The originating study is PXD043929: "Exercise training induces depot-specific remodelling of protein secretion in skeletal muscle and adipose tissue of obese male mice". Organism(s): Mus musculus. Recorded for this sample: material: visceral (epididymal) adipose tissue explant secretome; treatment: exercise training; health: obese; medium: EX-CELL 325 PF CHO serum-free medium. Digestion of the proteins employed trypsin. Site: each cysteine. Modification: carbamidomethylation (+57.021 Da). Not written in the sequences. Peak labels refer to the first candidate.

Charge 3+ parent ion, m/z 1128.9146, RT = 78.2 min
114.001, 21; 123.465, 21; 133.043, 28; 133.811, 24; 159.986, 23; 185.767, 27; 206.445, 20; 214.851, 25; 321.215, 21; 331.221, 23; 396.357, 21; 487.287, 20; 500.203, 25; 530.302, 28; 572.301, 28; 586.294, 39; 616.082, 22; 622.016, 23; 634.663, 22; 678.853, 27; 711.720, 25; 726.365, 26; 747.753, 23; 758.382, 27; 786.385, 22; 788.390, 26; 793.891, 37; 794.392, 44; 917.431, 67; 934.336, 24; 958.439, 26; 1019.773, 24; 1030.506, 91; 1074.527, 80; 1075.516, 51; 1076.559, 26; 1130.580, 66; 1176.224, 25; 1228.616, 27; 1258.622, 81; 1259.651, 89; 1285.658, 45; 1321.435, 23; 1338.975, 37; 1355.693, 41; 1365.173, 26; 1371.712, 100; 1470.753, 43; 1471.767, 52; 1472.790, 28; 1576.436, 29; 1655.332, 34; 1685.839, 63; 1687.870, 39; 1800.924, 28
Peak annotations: 530.302: y4, 788.390: y6 +EE, 917.431: y7 +E, 1030.506: y8 +I, 1258.622: y10 +EV, 1371.712: y11 +L, 1470.753: y12 +V, 1685.839: y15 +GSA, 1074.527: b10, 586.294: b11^2 +P, 1355.693: b13 +LA, 758.382: b14^2 +C, 793.891: b15^2 +A, 133.043: Imm-C(cam), 794.392: b15^2+i, 1471.767: y12+i
What it could be: {"LLHFSTFGGNPLACAIGSAVLEVIEEENLQR": "90%"}
Modifications: only the fixed ones
Monoisotopic mass: 3383.7184 Da
Error: +1.1 ppm
Intensity explained: 43%
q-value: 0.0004